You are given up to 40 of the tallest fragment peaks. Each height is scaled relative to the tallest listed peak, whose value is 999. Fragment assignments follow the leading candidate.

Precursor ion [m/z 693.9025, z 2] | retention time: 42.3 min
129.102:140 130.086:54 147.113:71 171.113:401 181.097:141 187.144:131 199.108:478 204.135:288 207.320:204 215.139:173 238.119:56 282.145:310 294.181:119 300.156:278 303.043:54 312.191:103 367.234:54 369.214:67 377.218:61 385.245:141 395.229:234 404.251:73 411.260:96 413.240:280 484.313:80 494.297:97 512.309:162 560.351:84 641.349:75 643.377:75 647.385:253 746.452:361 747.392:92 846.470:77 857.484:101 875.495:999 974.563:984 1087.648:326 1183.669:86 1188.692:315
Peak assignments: y_1+ 147.113 | y_2+ 204.135 | y_4+ 404.251 | y_5+ 560.351 | y_6+ 647.385 | y_7+ 746.452 | y_8+ 875.495 | y_9+ 974.563 | y_10+ 1087.648 | y_11+ 1188.692 | y_12++ 643.377 | b_2+ 199.108 | b_3+ 300.156 | b_4+ 413.240 | b_5+ 512.309 | b_6+ 641.349 | b_11+ 1183.669 | y_1-H2O+ 129.102 | y_1-NH3+ 130.086 | y_8-H2O+ 857.484 | b_2-H2O+ 181.097 | b_3-H2O+ 282.145 | b_4-H2O+ 395.229 | b_5-H2O+ 494.297 | a_2+ 171.113 | a_4+ 385.245 | a_5+ 484.313 | internal-TL-CO 187.144 | internal-TL 215.139 | internal-PTL-H2O 294.181 | internal-PTL 312.191 | internal-PTLV 411.260
Proposed peptides:
#1 TPTLVEVSRSLGK | 99%
Mods: none | Theoretical neutral mass: 1385.7878 Da | Precursor error: +1.9 ppm | Explained intensity: 92% | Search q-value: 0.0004 | From protein: Albumin (ALB, P02769) | Position in protein: 443-455 | Precursor neutral mass: 1385.790 Da

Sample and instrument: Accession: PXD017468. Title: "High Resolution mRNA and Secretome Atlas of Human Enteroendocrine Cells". The sample was obtained from Homo sapiens. Experimental condition: material: organoid conditioned medium; treatment: forskolin; dose: 10 µM; time: 24 h secretion after 5 days differentiation; extract: 10 kDa filtrate, endogenous peptides. Proteins were cut into peptides with trypsin. Fragmentation by HCD; spectra measured on Q Exactive HF.